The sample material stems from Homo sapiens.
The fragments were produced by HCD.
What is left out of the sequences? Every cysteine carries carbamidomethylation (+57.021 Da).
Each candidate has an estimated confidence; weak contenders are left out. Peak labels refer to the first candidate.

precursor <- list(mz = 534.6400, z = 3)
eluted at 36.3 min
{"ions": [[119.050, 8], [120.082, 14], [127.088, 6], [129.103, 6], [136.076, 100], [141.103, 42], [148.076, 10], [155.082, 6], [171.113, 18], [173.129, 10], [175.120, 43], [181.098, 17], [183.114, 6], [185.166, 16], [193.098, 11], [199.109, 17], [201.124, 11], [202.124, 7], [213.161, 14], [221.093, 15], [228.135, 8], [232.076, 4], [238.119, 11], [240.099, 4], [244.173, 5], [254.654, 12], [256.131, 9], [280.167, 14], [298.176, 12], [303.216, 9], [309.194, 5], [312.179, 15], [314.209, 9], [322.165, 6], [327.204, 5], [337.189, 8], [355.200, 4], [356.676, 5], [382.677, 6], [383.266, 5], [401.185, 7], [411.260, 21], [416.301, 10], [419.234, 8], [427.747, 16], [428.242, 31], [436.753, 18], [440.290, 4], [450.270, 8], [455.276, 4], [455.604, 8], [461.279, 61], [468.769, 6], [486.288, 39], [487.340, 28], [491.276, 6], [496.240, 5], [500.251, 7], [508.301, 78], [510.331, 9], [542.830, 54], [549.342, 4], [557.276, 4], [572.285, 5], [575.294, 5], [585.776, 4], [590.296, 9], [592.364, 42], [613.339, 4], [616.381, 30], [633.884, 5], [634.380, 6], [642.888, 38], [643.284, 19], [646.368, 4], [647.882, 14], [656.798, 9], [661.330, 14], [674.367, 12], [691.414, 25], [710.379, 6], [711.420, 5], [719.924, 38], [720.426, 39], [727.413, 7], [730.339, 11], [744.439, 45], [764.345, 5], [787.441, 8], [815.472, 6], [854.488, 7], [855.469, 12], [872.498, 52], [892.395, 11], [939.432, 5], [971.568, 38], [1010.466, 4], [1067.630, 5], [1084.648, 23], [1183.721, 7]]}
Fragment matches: 175.12 -> y1, 303.22 -> y2, 416.30 -> y3, 487.34 -> y4, 244.17 -> y4 2+, 616.38 -> y5, 744.44 -> y6, 872.50 -> y7, 436.75 -> y7 2+, 971.57 -> y8, 486.29 -> y8 2+, 1084.65 -> y9, 542.83 -> y9 2+, 1183.72 -> y10, 592.36 -> y10 2+, 642.89 -> y11 2+, 691.41 -> y12 2+, 461.28 -> y12 3+, 719.92 -> y13 2+, 221.09 -> b2, 727.41 -> y6-NH3, 854.49 -> y7-H2O, 855.47 -> y7-NH3, 427.75 -> y7-H2O 2+, 428.24 -> y7-NH3 2+, 1067.63 -> y9-NH3, 633.88 -> y11-H2O 2+, 634.38 -> y11-NH3 2+, 711.42 -> y13-NH3 2+, 401.19 -> b4-H2O, 500.25 -> b5-H2O, 613.34 -> b6-H2O, 193.10 -> a2, 127.09 -> internal GP-CO, 155.08 -> internal GP, 171.11 -> internal PT-CO, 173.13 -> internal TV-CO, 181.10 -> internal PT-H2O, 183.11 -> internal TV-H2O, 185.17 -> internal VL-CO, 199.11 -> internal PT, 201.12 -> internal TV, 213.16 -> internal VL, 228.14 -> internal VQ, 238.12 -> internal GPT-H2O, 256.13 -> internal GPT, 280.17 -> internal PTV-H2O, 298.18 -> internal PTV, 314.21 -> internal TVL, 355.20 -> internal GPTV, 411.26 -> internal PTVL, 440.29 -> internal VLVQ, 510.33 -> internal PTVLV, 136.08 -> Imm-Y, 720.43 -> y13 2+ iso1
Peptide call: YGPTVLVQQEALKR - confident, 99%
Mods: none
Elemental formula: C72H120N20O21
Cleavages seen: 13 of 13
Protein's organism: Homo sapiens
Precursor neutral mass: 1600.898 Da